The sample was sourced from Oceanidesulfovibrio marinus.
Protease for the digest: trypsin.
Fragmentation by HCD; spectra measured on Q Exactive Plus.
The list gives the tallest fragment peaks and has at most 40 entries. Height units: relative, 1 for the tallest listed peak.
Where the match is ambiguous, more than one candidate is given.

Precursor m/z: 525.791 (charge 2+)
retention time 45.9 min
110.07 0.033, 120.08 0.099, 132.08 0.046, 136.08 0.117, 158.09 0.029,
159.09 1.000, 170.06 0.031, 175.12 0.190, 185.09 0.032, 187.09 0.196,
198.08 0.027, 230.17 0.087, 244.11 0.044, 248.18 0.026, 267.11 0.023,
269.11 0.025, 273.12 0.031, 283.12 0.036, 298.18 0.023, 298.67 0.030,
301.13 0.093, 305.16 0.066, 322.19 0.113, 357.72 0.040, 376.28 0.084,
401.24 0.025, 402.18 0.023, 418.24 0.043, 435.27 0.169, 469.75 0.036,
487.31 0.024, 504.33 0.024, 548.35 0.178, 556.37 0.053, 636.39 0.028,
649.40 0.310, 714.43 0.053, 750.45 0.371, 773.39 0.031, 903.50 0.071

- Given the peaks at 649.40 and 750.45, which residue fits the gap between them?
  The observed gap, 101.05, agrees with the residue mass of threonine (T), 101.05.

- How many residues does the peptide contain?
  Its length is 9 residues.

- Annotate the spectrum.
  - y1, 175.12
- y2, 322.19
- y3, 435.27
- y4, 548.35
- y5, 649.40
- y6, 750.45
- b3, 301.13
- b4, 402.18
- y1-NH3, 158.09
- y2-NH3, 305.16
- y3-NH3, 418.24
- b3-H2O, 283.12
- int GW, 244.11
- immonium F, 120.08
- immonium W, 159.09

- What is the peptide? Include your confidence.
  GGWTTILFR
Confidence: 99%
Could also be: none found

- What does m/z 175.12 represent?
  m/z 175.12 is identified as y1, representing the last residue (R), charge 1+.